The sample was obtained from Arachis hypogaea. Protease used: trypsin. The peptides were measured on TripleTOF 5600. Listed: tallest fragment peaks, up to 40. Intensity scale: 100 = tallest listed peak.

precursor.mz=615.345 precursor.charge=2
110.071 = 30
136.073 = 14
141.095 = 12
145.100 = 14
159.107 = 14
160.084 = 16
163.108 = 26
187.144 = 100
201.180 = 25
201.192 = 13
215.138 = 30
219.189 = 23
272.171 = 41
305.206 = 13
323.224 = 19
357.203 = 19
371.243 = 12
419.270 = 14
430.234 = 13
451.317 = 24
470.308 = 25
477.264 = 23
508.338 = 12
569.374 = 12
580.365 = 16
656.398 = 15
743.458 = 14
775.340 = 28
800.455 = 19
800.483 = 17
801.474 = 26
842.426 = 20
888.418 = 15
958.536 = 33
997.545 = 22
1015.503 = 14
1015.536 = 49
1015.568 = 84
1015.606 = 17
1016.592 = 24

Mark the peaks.
- y2 +PR, 272.171
- y3 +V, 371.243
- y4 +V, 470.308
- y5 +V, 569.374
- y6 +S, 656.398
- y8 +GS, 800.455
- y11 +GSA, 1015.568
- b2 +TL, 215.138
- b5 +GSA, 430.234
- b11, 958.536
- y11-H2O, 997.545
- a2, 187.144

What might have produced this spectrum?
1. TLGSAGSSVVVPR, probability 99%

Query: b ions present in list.
b2, b5 and b11.

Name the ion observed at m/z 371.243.
It is y3 at m/z 371.243: the last 3 residues (VPR), charge 1+.

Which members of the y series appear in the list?
y2, y3, y4, y5, y6, y8 and y11.

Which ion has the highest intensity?
At m/z 187.144 the ion is a2, which denotes the first 2 residues (TL), charge 1+, minus CO.